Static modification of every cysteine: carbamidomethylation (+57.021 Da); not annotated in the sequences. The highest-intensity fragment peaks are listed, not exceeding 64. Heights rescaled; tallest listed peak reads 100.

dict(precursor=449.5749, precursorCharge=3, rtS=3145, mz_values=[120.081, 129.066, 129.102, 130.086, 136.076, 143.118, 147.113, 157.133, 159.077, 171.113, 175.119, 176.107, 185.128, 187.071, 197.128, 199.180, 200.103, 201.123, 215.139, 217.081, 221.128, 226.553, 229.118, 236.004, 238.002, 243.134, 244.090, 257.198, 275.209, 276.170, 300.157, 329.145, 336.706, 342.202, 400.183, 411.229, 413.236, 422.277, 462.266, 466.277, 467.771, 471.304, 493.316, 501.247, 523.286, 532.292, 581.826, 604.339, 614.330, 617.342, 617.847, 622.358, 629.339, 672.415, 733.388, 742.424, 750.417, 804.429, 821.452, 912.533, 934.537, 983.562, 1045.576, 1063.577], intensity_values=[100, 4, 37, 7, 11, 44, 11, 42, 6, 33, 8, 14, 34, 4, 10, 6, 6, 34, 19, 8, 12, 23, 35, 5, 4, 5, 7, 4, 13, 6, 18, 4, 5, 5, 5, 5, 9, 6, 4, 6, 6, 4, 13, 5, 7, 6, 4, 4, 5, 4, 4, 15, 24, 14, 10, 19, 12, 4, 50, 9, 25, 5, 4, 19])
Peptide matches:
1. FTDAGLLYYRK (0.90)
Modifications: none
Formula: C64H95N15O17
Calculated monoisotopic mass: 1345.7030 Da
Mass error: -0.1 ppm
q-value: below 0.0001
Species: Fervidobacterium pennivorans
Precursor neutral mass: 1345.703 Da
Cleavage: one end was not made by the enzyme
Order not shown by the fragments: F1-D3, G5-L6, Y9-R10
Labelled peaks: 120.081 = immonium F | 129.102 = y_1-18 | 130.086 = y_1-17 | 136.076 = immonium Y | 147.113 = y_1 | 221.128 = a_2 | 244.090 = internal-DAG | 466.277 = y_3 | 629.339 = y_4 | 742.424 = y_5 | 912.533 = y_7 | 983.562 = y_8

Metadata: The sample under study is from Fervidobacterium pennivorans DSM 9078. Conditions of this sample: strain: DSM 9078; genome: CP003260. The digest was prepared with trypsin. Instrument: Orbitrap Exploris 480.